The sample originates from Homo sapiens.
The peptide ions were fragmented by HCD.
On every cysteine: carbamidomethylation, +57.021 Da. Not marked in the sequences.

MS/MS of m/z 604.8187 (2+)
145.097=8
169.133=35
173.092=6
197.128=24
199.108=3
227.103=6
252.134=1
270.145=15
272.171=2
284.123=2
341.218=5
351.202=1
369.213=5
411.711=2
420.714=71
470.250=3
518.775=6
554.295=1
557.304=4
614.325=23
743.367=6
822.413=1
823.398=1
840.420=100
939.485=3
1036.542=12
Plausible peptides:
#1 TAPVPEGPTSPR - 99%
Modifications: none
Calculated mass: 1207.6197 Da
Precursor mass error: +2.6 ppm
Matched intensity: 100%
Bond coverage: 8 of 11
From protein: Rho GTPase-activating protein 22 (ARHGAP22, Q7Z5H3)
Order taken from the database: P8-S10, P11-R12
Peak annotations: 840.420 -> y8, 420.714 -> y8²⁺, 169.133 -> int PV-CO, 197.128 -> int PV, 614.325 -> y6, 270.145 -> b3, 1036.542 -> y10, 145.097 -> a2, 227.103 -> int PE, 518.775 -> y10²⁺, 173.092 -> b2, 743.367 -> y7, 369.213 -> b4, 341.218 -> a4, 557.304 -> y5, 199.108 -> int PT, 939.485 -> y9, 470.250 -> y9²⁺, 411.711 -> y8-H2O²⁺, 284.123 -> int PEG, 272.171 -> y2, 351.202 -> b4-H2O, 252.134 -> b3-H2O, 823.398 -> y8-NH3, 822.413 -> y8-H2O, 554.295 -> y11²⁺